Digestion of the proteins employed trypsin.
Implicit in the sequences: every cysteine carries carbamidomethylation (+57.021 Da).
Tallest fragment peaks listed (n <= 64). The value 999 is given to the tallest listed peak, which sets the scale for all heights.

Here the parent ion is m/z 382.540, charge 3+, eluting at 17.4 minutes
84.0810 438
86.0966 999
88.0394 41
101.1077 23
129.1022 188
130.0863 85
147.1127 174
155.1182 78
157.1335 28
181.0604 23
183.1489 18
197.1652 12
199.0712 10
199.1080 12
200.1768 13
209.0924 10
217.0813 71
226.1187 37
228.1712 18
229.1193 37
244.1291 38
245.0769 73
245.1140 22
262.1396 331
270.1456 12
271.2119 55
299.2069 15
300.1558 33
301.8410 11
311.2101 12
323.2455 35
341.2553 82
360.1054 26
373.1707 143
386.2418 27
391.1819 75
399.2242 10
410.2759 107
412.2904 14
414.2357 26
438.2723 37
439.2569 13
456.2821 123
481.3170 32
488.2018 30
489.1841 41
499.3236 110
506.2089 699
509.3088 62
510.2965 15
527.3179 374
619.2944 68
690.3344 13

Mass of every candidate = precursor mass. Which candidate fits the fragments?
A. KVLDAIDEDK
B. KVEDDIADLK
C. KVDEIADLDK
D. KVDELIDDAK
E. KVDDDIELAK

Answer A: KVLDAIDEDK.

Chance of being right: 99%
What each peak is: y1 +K = 147.1127 | y2 +D = 262.1396 | y3 +E = 391.1819 | y4 +D = 506.2089 | y5 +I = 619.2944 | y6 +A = 690.3344 | b2 +KV = 228.1712 | b3 +L = 341.2553 | b4 +D = 456.2821 | b5 +A = 527.3179 | y1-18 = 129.1022 | y1-17 = 130.0863 | y2-18 = 244.1291 | y2-17 = 245.1140 | y3-18 = 373.1707 | y4-18 = 488.2018 | y4-17 = 489.1841 | b3-18 = 323.2455 | b4-18 = 438.2723 | b4-17 = 439.2569 | b5-18 = 509.3088 | b5-17 = 510.2965 | a1 = 101.1077 | a2 = 200.1768 | a5 = 499.3236 | internal DE-28 = 217.0813 | internal LD = 229.1193 | internal DE = 245.0769 | internal LDA = 300.1558 | internal DED = 360.1054 | internal VLDA = 399.2242 | immonium K-17 = 84.0810 | immonium L/I = 86.0966 | immonium D = 88.0394